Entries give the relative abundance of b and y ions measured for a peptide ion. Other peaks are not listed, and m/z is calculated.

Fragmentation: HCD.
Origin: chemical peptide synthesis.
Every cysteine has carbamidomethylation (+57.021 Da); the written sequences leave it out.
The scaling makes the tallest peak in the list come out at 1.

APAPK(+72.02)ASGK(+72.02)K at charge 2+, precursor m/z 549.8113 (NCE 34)
147.11/0.104 "y1"
169.10/0.572 "b2"
240.13/0.229 "b3"
337.19/0.008 "b4"
347.23/0.024 "y2"
381.72/0.018 "y6++"
404.25/0.056 "y3"
430.25/0.944 "y7++"
465.77/0.111 "y8++"
491.28/0.119 "y4"
514.29/0.185 "y9++"
537.30/0.020 "b5"
562.32/0.230 "y5"
608.34/0.014 "b6"
762.44/0.115 "y6"
859.49/1.000 "y7"
930.53/0.360 "y8"
952.51/0.012 "b9"
1027.58/0.041 "y9"

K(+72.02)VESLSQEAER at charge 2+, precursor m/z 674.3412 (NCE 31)
175.12/0.401 "y1"
300.19/0.364 "b2"
304.16/0.096 "y2"
375.20/0.084 "y3"
429.23/0.225 "b3"
504.24/0.115 "y4"
516.27/0.032 "b4"
524.75/0.009 "y9++"
587.29/0.005 "b10++"
629.35/0.023 "b5"
719.33/0.282 "y6"
832.42/0.129 "y7"
919.45/0.169 "y8"
1048.49/1.000 "y9"
1147.56/0.132 "y10"

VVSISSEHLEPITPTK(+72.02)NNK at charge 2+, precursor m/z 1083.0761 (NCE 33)
147.11/0.099 "y1"
199.14/0.232 "b2"
261.16/0.126 "y2"
286.18/0.280 "b3"
375.20/0.265 "y3"
575.31/0.191 "y4"
773.42/0.931 "y6"
839.43/0.519 "b8"
840.43/0.202 "y14++"
874.46/0.466 "y7"
883.95/0.088 "y15++"
952.51/0.424 "b9"
1081.55/0.818 "b10"
1084.60/1.000 "y9"
1213.64/0.239 "y10"
1291.69/0.168 "b12"
1326.73/0.175 "y11"
1392.74/0.168 "b13"
1463.79/0.192 "y12"
1766.89/0.094 "y15"

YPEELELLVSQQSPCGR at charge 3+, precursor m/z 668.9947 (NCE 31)
175.12/1.000 "y1"
232.14/0.076 "y2"
245.12/0.134 "y4++"
261.12/0.928 "b2"
288.63/0.038 "y5++"
392.17/0.071 "y3"
489.22/0.248 "y4"
519.21/0.054 "b4"
576.26/0.372 "y5"
632.29/0.038 "b5"
687.35/0.051 "y12++"
704.31/0.217 "y6"
808.41/0.017 "y14++"
832.37/0.071 "y7"
874.42/0.290 "b7"
919.41/0.169 "y8"
987.50/0.137 "b8"
1018.47/0.059 "y9"
1086.57/0.024 "b9"

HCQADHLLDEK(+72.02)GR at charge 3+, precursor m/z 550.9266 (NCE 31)
149.55/0.006 "b2++"
175.12/0.707 "y1"
232.14/0.091 "y2"
281.15/0.005 "y4++"
338.67/0.042 "y5++"
395.21/0.017 "y6++"
426.16/0.006 "b3"
431.68/0.179 "b7++"
432.26/0.075 "y3"
451.75/0.037 "y7++"
520.28/0.122 "y8++"
545.74/0.130 "b9++"
561.30/0.272 "y4"
613.31/0.023 "y10++"
676.33/0.793 "y5"
749.28/0.011 "b6"
789.41/1.000 "y6"
902.49/0.318 "y7"
1039.55/0.023 "y8"
1154.58/0.026 "y9"
1225.62/0.028 "y10"

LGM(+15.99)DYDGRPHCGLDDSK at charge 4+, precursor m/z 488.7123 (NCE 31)
147.11/0.562 "y1"
171.11/0.534 "b2"
175.09/0.005 "y3++"
234.14/1.000 "y2"
318.15/0.066 "b3"
349.17/0.206 "y3"
386.84/0.039 "b10+++"
433.18/0.094 "b4"
464.20/0.114 "y4"
577.28/0.044 "y5"
579.75/0.030 "b10++"
613.59/0.111 "y16+++"
634.30/0.133 "y6"
678.80/0.003 "y12++"
924.39/0.009 "b8"

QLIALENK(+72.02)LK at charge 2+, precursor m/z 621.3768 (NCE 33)
147.11/0.233 "y1"
242.15/0.330 "b2"
260.20/0.090 "y2"
355.23/0.181 "b3"
426.27/0.026 "b4"
460.31/0.146 "y3"
574.36/0.267 "y4"
703.40/0.483 "y5"
816.48/0.576 "y6"
887.52/1.000 "y7"
1000.60/0.777 "y8"
1113.69/0.049 "y9"

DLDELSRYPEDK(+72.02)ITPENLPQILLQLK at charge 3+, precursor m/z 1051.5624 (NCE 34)
147.11/0.050 "y1"
229.12/0.124 "b2"
260.20/0.073 "y2"
344.15/0.106 "b3"
388.26/0.086 "y3"
473.19/0.109 "b4"
476.81/0.077 "y8++"
501.34/0.168 "y4"
586.27/0.028 "b5"
614.42/0.191 "y5"
673.30/0.021 "b6"
703.42/0.081 "y12++"
727.51/0.086 "y6"
753.95/0.043 "y13++"
767.36/0.056 "b12++"
829.41/0.273 "b7"
855.57/0.048 "y7"
874.42/0.060 "b14++"
952.62/1.000 "y8"
992.47/0.288 "b8"
1065.70/0.077 "y9"
1089.52/0.019 "b9"
1179.75/0.123 "y10"
1218.56/0.148 "b10"
1308.79/0.056 "y11"
1333.59/0.577 "b11"
1405.84/0.578 "y12"
1506.89/0.179 "y13"
1533.71/0.267 "b12"
1646.79/0.133 "b13"
1747.84/0.146 "b14"